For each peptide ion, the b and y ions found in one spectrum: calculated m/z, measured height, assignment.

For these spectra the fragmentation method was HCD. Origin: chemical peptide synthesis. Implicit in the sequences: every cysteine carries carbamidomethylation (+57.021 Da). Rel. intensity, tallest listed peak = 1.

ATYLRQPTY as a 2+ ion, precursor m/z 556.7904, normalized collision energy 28
[173.092,0.310][b2] [182.081,0.917][y1]
[283.129,0.110][y2] [336.155,0.075][b3]
[367.203,0.079][b6 2+] [380.182,0.203][y3]
[415.730,0.037][b7 2+] [466.253,0.110][b8 2+]
[470.748,0.227][y7 2+] [508.240,0.053][y4]
[605.341,0.161][b5] [664.341,0.629][y5]
[733.399,0.514][b6] [777.425,0.660][y6]
[931.500,0.282][b8] [940.489,1.000][y7]

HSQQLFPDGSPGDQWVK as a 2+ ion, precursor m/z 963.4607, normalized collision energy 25
[147.113,0.080][y1] [225.098,0.199][b2]
[246.181,0.077][y2] [353.157,0.085][b3]
[432.261,0.069][y3] [481.215,0.179][b4]
[560.319,0.216][y4] [594.299,0.418][b5]
[723.357,0.057][y13 2+] [741.368,0.953][b6]
[747.834,0.026][b14 2+] [829.420,0.328][y7]
[838.421,0.034][b7] [840.874,0.063][b15 2+]
[916.452,0.027][y8] [953.448,0.253][b8]
[973.474,0.372][y9] [1088.501,0.043][y10]
[1097.501,0.243][b10] [1185.553,1.000][y11]
[1332.622,0.329][y12] [1366.602,0.127][b13]
[1445.706,0.080][y13] [1494.661,0.055][b14]
[1573.765,0.035][y14] [1680.740,0.042][b15]
[1701.823,0.033][y15] [1788.855,0.034][y16]

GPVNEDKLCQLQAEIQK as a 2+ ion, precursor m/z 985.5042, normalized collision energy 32
[147.113,0.453][y1] [155.081,1.000][b2]
[254.150,0.458][b3] [275.171,0.910][y2]
[368.193,0.279][b4] [388.255,0.761][y3]
[497.235,0.315][b5] [517.298,0.543][y4]
[588.335,0.846][y5] [612.262,0.442][b6]
[627.811,0.219][b11 2+] [679.877,0.130][y11 2+]
[691.840,0.210][b12 2+] [716.394,0.497][y6]
[727.359,0.276][b13 2+] [737.390,0.128][y12 2+]
[740.357,0.326][b7] [791.880,0.318][b14 2+]
[801.911,0.120][y13 2+] [829.478,0.454][y7]
[848.422,0.075][b15 2+] [853.441,0.776][b8]
[858.933,0.528][y14 2+] [912.451,0.083][b16 2+]
[956.993,0.134][y16 2+] [957.536,0.382][y8]
[1013.472,0.351][b9] [1117.567,0.939][y9]
[1141.531,0.384][b10] [1230.651,0.752][y10]
[1254.615,0.596][b11] [1358.746,0.477][y11]
[1382.673,0.273][b12] [1453.710,0.171][b13]
[1473.773,0.376][y12] [1582.753,0.462][b14]
[1602.816,0.111][y13] [1695.837,0.204][b15]
[1716.859,0.228][y14] [1815.927,0.075][y15]

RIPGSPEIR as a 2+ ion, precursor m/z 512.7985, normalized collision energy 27
[175.119,0.168][y1] [270.192,0.084][b2]
[288.203,1.000][y2] [304.679,0.008][b6 2+]
[369.201,0.013][b7 2+] [378.206,0.051][y7 2+]
[425.743,0.008][b8 2+] [511.299,0.058][b5]
[514.298,0.013][y4] [658.352,0.008][y6]
[737.394,0.856][b7] [755.405,0.166][y7]
[850.478,0.099][b8] [868.489,0.099][y8]

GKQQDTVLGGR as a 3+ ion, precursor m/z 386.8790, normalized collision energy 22
[175.119,0.098][y1] [186.124,0.053][b2]
[201.627,0.155][y4 2+] [232.140,0.051][y2]
[251.161,0.021][y5 2+] [289.162,0.601][y3]
[301.685,0.015][y6 2+] [329.661,0.109][b6 2+]
[379.196,0.033][b7 2+] [402.246,1.000][y4]
[423.227,0.020][y8 2+] [442.241,0.041][b4]
[487.257,0.082][y9 2+] [501.314,0.138][y5]
[557.268,0.051][b5] [602.362,0.026][y6]
[658.315,0.176][b6] [757.384,0.177][b7]

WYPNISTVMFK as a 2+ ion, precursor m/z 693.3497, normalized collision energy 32
[147.113,0.060][y1] [294.181,0.085][y2]
[350.150,0.089][b2] [425.222,0.103][y3]
[518.778,0.448][y9 2+] [524.290,0.067][y4]
[600.310,0.048][y10 2+] [625.338,0.096][y5]
[712.370,0.250][y6] [825.454,0.192][y7]
[939.497,0.197][y8] [1036.550,1.000][y9]
[1199.613,0.055][y10]

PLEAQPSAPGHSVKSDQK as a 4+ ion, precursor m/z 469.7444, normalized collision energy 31
[147.113,0.141][y1] [211.144,0.414][b2]
[275.171,0.209][y2] [340.187,0.264][b3]
[361.524,0.210][y10 3+] [411.224,0.325][b4]
[446.565,0.252][y13 3+] [464.746,0.083][y8 2+]
[477.230,0.090][y4] [493.257,0.115][y9 2+]
[539.282,0.364][b5] [541.783,1.000][y10 2+]
[577.302,0.245][y11 2+] [605.325,0.118][y5]
[620.818,0.200][y12 2+] [669.344,0.421][y13 2+]
[791.426,0.157][y7] [1082.559,0.038][y10]

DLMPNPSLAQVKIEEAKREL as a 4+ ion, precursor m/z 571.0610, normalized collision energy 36
[132.102,0.034][y1] [229.118,0.748][b2]
[308.692,0.062][y5 2+] [360.159,0.048][b3]
[373.214,0.010][y6 2+] [405.575,0.006][y10 3+]
[417.246,0.044][y3] [437.735,0.015][y7 2+]
[448.261,0.006][y11 3+] [471.940,0.017][y12 3+]
[494.277,0.040][y8 2+] [509.635,0.015][y13 3+]
[538.646,0.020][y14 3+] [545.341,0.031][y4]
[558.325,0.071][y9 2+] [570.996,0.465][y15 3+]
[607.859,0.056][y10 2+] [609.011,0.063][y16 3+]
[616.378,0.048][y5] [622.333,0.004][b17 3+]
[641.362,0.210][y17 3+] [671.888,0.061][y11 2+]
[685.042,0.070][y18 3+] [704.387,0.008][b13 2+]
[707.407,0.178][y12 2+] [745.420,0.054][y6]
[763.949,0.118][y13 2+] [807.465,0.155][y14 2+]
[855.991,1.000][y15 2+] [874.463,0.084][y7]
[913.013,0.114][y16 2+] [961.539,0.023][y17 2+]
[987.547,0.079][y8] [1115.642,0.054][y9]
[1214.710,0.017][y10] [1342.769,0.008][y11]

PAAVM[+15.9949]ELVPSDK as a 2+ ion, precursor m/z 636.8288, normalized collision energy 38
[147.113,0.340][y1] [169.097,0.476][b2]
[240.134,0.546][b3] [262.140,0.168][y2]
[339.203,0.114][b4] [349.172,0.168][y3]
[446.225,1.000][y4] [486.238,0.034][b5]
[545.293,0.125][y5] [615.281,0.141][b6]
[658.377,0.043][y6] [728.365,0.084][b7]
[787.420,0.053][y7] [827.433,0.043][b8]
[934.455,0.055][y8]

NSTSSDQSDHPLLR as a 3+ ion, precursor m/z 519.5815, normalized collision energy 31
[175.119,0.127][y1] [202.082,0.189][b2]
[249.674,0.024][y4 2+] [288.203,0.047][y2]
[318.203,0.052][y5 2+] [401.287,0.020][y3]
[419.233,0.083][y7 2+] [483.262,0.144][y8 2+]
[498.340,0.540][y4] [540.775,0.218][y9 2+]
[584.291,0.514][y10 2+] [627.807,1.000][y11 2+]
[635.399,0.204][y5] [678.331,0.587][y12 2+]
[721.847,0.207][y13 2+] [750.426,0.080][y6]
[837.458,0.198][y7] [965.516,0.053][y8]
[1167.575,0.014][y10]

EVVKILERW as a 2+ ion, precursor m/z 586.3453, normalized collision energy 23
[205.097,0.099][y1] [229.118,0.435][b2]
[328.187,0.251][b3] [361.198,0.180][y2]
[422.756,0.323][y6 2+] [456.282,0.142][b4]
[472.290,1.000][y7 2+] [484.300,0.701][b8 2+]
[490.241,0.231][y3] [521.824,0.236][y8 2+]
[569.366,0.338][b5] [603.325,0.757][y4]
[682.450,0.095][b6] [716.409,0.998][y5]
[811.492,0.107][b7] [844.504,0.653][y6]
[943.572,0.327][y7]

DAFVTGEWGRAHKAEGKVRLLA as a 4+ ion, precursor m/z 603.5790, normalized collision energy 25
[187.071,0.132][b2] [203.139,0.010][y2]
[334.140,0.222][b3] [378.758,0.019][y7 2+]
[433.208,0.062][b4] [534.256,0.020][b5]
[564.665,0.025][y15 3+] [607.680,0.013][y16 3+]
[626.687,0.260][y17 3+] [660.369,1.000][y18 3+]
[693.392,0.770][y19 3+] [742.415,0.612][y20 3+]
[956.589,0.014][y9] [990.050,0.014][y18 2+]

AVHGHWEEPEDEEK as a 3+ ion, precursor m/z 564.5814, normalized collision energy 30
[147.113,0.198][y1] [171.113,0.211][b2]
[251.630,0.030][b5 2+] [276.155,0.191][y2]
[308.172,0.178][b3] [344.669,0.130][b6 2+]
[365.193,0.039][b4] [373.664,0.646][y6 2+]
[405.198,0.089][y3] [409.191,0.642][b7 2+]
[438.185,0.049][y7 2+] [473.712,0.781][b8 2+]
[502.252,0.302][b5] [520.225,0.114][y4]
[522.238,0.058][b9 2+] [586.760,0.046][b10 2+]
[595.746,0.045][y9 2+] [644.273,0.173][b11 2+]
[649.268,0.104][y5] [664.276,0.078][y10 2+]
[688.331,0.080][b6] [692.786,0.331][y11 2+]
[708.794,0.150][b12 2+] [746.320,1.000][y6]
[761.316,0.838][y12 2+] [817.374,0.061][b7]
[875.363,0.270][y7] [946.417,0.233][b8]
[1004.405,0.174][y8] [1190.485,0.051][y9]

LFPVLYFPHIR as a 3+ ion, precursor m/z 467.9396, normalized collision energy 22
[261.160,0.254][b2] [416.727,0.059][y6 2+]
[473.269,0.147][y7 2+] [522.315,0.085][y4]
[522.803,0.097][y8 2+] [571.329,1.000][y9 2+]
[669.383,0.094][y5] [832.446,0.118][y6]
[945.531,0.148][y7]